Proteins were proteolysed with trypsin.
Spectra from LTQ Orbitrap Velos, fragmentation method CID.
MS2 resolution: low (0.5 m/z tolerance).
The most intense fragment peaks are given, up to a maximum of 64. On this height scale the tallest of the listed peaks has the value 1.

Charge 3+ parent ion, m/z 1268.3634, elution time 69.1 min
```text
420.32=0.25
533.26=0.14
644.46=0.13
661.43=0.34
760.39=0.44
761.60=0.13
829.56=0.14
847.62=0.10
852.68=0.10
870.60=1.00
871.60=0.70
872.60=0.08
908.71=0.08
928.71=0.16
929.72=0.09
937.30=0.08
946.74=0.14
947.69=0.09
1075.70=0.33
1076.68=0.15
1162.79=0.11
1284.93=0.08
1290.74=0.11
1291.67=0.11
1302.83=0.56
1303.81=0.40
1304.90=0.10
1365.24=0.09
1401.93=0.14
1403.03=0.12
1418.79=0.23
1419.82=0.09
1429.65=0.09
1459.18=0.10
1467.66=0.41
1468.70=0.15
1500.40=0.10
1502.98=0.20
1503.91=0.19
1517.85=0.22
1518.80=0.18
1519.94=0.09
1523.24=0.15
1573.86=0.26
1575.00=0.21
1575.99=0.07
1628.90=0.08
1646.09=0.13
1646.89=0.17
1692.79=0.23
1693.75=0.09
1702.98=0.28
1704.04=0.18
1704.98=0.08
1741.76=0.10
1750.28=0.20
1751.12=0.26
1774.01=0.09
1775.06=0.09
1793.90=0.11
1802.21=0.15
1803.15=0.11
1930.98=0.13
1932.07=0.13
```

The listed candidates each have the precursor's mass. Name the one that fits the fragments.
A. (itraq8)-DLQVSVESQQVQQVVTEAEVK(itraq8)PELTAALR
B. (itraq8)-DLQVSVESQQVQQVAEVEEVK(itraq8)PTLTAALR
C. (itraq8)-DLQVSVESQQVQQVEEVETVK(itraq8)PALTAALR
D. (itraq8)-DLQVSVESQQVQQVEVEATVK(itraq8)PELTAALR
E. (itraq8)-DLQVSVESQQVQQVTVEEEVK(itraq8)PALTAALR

It is D, (itraq8)-DLQVSVESQQVQQVEVEATVK(itraq8)PELTAALR. The number of matched b and y ions is 22 for A, 19 for B, 20 for C, 26 for D and 18 for E.

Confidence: 99%
Annotation: b1 (420.32); b2 (533.26); y6 (644.46); b3 (661.43); b4 (760.39); b5-18 (829.56); b5 (847.62); y8 (870.60); y8 M+1 (871.60); b14^2 (937.30); b6 (946.74); b6 M+1 (947.69); b7 (1075.70); b7 M+1 (1076.68); b8 (1162.79); y9-18 (1284.93); b9 (1290.74); y9 (1302.83); y9 M+1 (1303.81); y22^2 (1365.24); y10 (1401.93); y10 M+1 (1403.03); b10 (1418.79); b10 M+1 (1419.82); y23^2 (1429.65); b21^2 (1467.66); y11 (1502.98); y11 M+1 (1503.91); b11 (1517.85); b11 M+1 (1518.80); y12 (1573.86); y12 M+1 (1575.00); b12-17 (1628.90); y28^2 (1692.79); y13 (1702.98); y13 M+1 (1704.04); b13 (1774.01); b13 M+1 (1775.06); y14 (1802.21); y14 M+1 (1803.15)